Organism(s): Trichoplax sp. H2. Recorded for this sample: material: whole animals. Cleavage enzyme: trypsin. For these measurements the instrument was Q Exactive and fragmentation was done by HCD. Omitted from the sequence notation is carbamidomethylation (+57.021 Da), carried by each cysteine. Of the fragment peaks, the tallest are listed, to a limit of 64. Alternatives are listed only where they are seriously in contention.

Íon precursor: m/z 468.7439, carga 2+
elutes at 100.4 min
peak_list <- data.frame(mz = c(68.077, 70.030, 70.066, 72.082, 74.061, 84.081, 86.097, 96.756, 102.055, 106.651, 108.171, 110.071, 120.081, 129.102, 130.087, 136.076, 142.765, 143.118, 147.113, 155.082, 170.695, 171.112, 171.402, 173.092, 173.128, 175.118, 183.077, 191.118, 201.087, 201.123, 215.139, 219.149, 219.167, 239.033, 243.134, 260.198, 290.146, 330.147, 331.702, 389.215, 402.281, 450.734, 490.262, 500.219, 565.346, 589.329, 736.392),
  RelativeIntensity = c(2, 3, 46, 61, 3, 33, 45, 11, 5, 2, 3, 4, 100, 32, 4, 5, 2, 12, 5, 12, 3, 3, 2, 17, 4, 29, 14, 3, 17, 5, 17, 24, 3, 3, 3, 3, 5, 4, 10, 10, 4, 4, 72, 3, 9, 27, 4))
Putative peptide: EAFVTVDR
Confidence in the match: 99%
Next best: nothing close
Modified residues: none
Elemental formula: C41H65N11O14
Monoisotopic mass: 935.4712 Da
Precursor error: +2.1 ppm
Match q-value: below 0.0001
Source protein: RRM domain-containing protein (TRIADDRAFT_51418, B3RIY8)
Precursor neutral mass: 935.473 Da
Peak annotations: 72.082 immonium V, 74.061 immonium T, 102.055 a1, 120.081 immonium F, 173.092 a2, 173.128 VT-CO internal, 175.118 y1, 183.077 b2-H2O, 201.087 b2, 201.123 VT internal, 290.146 y2, 330.147 b3-H2O, 389.215 y3, 490.262 y4, 589.329 y5, 736.392 y6